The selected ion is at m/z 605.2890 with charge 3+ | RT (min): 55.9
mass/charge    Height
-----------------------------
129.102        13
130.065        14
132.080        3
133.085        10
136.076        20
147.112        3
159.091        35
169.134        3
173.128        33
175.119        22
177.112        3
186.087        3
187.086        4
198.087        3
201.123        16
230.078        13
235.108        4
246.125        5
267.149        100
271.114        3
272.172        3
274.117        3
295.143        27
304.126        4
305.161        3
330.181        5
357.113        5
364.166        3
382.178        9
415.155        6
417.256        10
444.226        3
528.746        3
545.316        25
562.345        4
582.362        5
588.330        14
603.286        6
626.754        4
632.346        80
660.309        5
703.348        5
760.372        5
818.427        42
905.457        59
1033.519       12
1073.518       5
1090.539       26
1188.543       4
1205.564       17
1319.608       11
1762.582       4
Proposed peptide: FFSLNDGQSWSQK[GG]R [99%]
Modified residues: a diglycine remnant of ubiquitin on K13; Chemical formula: C80H116N24O25; Calculated mass: 1812.8543 Da; Explained intensity: 81%; Bond coverage: 12 of 13; From protein: Nuclear receptor coactivator 3 (Ncoa3, O09000); Taxon: Mus musculus; Measured neutral mass: 1812.845 Da; Order taken from the database: none
What each peak is:
159.091,imm. W
173.128,internal SL-CO
175.119,y1
186.087,internal GQ
201.123,internal SL
230.078,internal ND
235.108,internal FS
246.125,internal SW-CO
267.149,a2
274.117,internal SW
295.143,b2
364.166,b3-H2O
382.178,b3
415.155,internal NDGQ
417.256,y2
444.226,y6-H2O(2+)
545.316,y3
603.286,y9(2+)
632.346,y4
660.309,y10(2+)
760.372,y12(2+)
818.427,y5
905.457,y6
1033.519,y7
1073.518,y8-NH3
1090.539,y8
1188.543,y9-NH3
1205.564,y9
1319.608,y10

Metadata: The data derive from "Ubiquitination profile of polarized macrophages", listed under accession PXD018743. The sample under study is from Mus musculus. Recorded for this sample: material: macrophages; treatment: lipopolysaccharide; extract: K-ε-GG ubiquitin remnant peptide enrichment. Peptides were produced with trypsin as the protease. Peptides were fragmented with HCD and the spectra were recorded on Q Exactive.